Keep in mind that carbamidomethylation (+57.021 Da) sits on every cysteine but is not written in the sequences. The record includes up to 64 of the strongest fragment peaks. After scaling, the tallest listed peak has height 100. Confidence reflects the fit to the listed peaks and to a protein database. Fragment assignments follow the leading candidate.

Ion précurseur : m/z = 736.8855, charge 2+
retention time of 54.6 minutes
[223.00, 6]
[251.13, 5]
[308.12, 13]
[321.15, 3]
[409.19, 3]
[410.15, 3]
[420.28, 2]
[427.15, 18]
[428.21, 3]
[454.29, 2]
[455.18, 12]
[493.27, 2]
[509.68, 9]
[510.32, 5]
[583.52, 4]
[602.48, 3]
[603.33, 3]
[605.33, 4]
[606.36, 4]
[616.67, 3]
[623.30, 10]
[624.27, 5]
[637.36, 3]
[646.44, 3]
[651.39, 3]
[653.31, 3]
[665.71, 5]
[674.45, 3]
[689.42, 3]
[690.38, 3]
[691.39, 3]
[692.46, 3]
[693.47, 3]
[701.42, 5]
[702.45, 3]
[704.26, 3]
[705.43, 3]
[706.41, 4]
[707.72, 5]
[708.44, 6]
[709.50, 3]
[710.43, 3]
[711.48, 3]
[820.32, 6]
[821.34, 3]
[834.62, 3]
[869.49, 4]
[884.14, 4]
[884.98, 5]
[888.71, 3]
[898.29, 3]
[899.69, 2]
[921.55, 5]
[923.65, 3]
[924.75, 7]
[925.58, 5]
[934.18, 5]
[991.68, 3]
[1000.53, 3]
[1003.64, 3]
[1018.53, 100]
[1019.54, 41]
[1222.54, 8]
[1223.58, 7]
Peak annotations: 223.00 (a(2)), 251.13 (b(2)), 308.12 (b(3)), 321.15 (y(3)), 420.28 (y(4)), 427.15 (a(4)), 455.18 (b(4)), 509.68 (y(10)^2+), 646.44 (y(6)), 653.31 (b(6)), 921.55 (y(9)), 1000.53 (y(10)-18), 1018.53 (y(10)), 1019.54 (y(10) isotope), 1222.54 (y(12)), 1223.58 (y(12) isotope)
Ranked matches:
- SYGFPTSSLIVSSK (99%)
Molecular formula: C67H105N15O22
Monoisotopic mass: 1471.7559 Da
Mass error: +0.4 ppm
Matched intensity: 58%
Protein: Uncharacterized protein (TCDM_08678, V5D7N3)
Organism: Trypanosoma cruzi
Order not shown by the fragments: S1-Y2, S12-K14

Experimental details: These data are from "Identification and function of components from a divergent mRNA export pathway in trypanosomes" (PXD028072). This one is from Trypanosoma cruzi Dm28c. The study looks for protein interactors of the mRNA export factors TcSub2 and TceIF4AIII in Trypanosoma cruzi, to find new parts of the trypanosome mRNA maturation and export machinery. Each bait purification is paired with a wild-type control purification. Sample details: strain: Dm28c; genotype: wild type. Protein cleavage by trypsin. The spectra were recorded on LTQ Orbitrap XL ETD. Fragments were measured at unit resolution, so match them within 0.5 m/z.